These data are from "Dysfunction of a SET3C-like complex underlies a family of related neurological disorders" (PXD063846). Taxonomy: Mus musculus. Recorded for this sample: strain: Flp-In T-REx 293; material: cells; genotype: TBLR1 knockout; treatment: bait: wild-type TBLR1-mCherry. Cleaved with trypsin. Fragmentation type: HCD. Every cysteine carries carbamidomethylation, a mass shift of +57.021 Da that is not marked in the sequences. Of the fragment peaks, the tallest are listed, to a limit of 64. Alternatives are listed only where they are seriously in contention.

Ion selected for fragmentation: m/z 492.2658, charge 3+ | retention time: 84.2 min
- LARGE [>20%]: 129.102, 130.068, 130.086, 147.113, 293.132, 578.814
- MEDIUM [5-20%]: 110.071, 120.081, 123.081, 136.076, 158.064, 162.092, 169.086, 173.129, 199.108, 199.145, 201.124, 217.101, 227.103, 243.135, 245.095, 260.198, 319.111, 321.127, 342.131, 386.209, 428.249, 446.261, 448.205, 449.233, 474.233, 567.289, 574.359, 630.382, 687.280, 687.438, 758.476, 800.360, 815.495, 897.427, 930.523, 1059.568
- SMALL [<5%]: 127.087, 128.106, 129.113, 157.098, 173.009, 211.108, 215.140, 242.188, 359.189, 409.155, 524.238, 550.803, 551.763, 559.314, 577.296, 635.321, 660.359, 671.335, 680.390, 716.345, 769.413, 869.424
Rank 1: (+26)-MSLEETKEQILK, probable
PTMs: an acetaldehyde adduct on the N-terminus
Bonds covered: 8 of 11
Protein match: G protein pathway suppressor 2 (Gps2, Q921N8)
Residues: 60-71
Taxon: Mus musculus
Measured neutral mass: 1473.776 Da
Peak identities: 129.102 -> y1-H2O; 130.068 -> a1; 130.086 -> y1-NH3; 147.113 -> y1; 158.064 -> b1; 217.101 -> a2; 242.188 -> y2-H2O; 245.095 -> b2; 260.198 -> y2; 550.803 -> y9-NH3^2; 551.763 -> b9^2; 559.314 -> y9^2; 630.382 -> y5; 758.476 -> y6